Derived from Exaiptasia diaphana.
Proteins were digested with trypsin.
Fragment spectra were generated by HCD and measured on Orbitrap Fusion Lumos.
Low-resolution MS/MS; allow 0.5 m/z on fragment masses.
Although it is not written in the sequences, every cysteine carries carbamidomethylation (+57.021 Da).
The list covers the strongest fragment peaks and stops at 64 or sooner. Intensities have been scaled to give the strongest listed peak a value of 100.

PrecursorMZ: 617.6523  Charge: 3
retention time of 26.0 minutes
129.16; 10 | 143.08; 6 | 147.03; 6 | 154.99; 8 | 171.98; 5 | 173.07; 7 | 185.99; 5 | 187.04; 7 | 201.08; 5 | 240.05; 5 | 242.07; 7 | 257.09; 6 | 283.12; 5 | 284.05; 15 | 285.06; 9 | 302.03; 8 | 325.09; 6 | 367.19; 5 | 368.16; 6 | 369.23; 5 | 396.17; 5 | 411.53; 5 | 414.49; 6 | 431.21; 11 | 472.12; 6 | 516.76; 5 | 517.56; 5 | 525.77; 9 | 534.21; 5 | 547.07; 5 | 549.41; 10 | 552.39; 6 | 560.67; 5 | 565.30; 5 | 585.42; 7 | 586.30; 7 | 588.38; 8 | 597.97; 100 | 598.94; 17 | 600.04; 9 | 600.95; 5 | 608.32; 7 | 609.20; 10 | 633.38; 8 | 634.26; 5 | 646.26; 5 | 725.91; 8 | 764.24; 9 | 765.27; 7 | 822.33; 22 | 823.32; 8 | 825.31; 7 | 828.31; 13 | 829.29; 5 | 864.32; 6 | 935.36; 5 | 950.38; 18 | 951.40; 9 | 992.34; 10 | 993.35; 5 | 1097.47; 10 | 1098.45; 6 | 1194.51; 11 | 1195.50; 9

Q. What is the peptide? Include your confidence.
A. ATEVNAAPPTAPANDKRQ, firm, 99%

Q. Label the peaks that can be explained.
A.
y1	147.03
b2-18	154.99
b2	173.07
b3-18	284.05
b3	302.03
y3	431.21
y10(2+)	549.41
b12(2+)	560.67
y11(2+)	597.97
y12(2+)	633.38
y14(2+)	725.91
y7	828.31
y7 iso1	829.29
b10-17	935.36
y10	1097.47
y10 iso1	1098.45
y11	1194.51
y11 iso1	1195.50

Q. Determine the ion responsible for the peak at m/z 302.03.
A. The peak at m/z 302.03 is b3: the first 3 residues (ATE), charge 1+.

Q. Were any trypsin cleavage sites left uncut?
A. Yes, 2; the enzyme did not cut after K16 and R17.